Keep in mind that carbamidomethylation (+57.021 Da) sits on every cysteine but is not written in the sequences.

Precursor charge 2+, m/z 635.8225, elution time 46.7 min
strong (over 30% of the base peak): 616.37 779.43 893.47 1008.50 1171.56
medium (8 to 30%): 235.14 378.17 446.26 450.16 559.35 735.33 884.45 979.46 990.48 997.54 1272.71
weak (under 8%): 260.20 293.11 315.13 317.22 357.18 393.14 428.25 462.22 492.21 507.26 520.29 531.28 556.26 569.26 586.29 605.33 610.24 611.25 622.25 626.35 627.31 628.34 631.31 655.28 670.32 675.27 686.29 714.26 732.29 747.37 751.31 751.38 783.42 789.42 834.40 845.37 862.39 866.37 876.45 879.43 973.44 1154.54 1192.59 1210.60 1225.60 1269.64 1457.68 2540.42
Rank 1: VYDNYGLEGLK
Assignment confidence: 99%
Error: +5.0 ppm
Backbone bonds with an ion: 9 of 10
Observed mass: 1269.630 Da
Peak annotations: 235.14 a2; 260.20 y2; 317.22 y3; 357.18 int(GLEG); 378.17 b3; 393.14 int(YDN); 428.25 y4-H2O; 446.26 y4; 450.16 int(DNYG); 492.21 b4; 559.35 y5; 586.29 y10++; 616.37 y6; 627.31 p-NH3++; 655.28 b5; 779.43 y7; 876.45 y8-NH3; 893.47 y8; 990.48 y9-H2O; 1008.50 y9; 1154.54 y10-NH3; 1171.56 y10

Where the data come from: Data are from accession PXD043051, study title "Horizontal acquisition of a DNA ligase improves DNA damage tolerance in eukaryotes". The sample is from Adineta vaga. Recorded for this sample: material: whole animal soluble protein extract. Protein digestion was performed with trypsin. Instrument used: timsTOF Pro.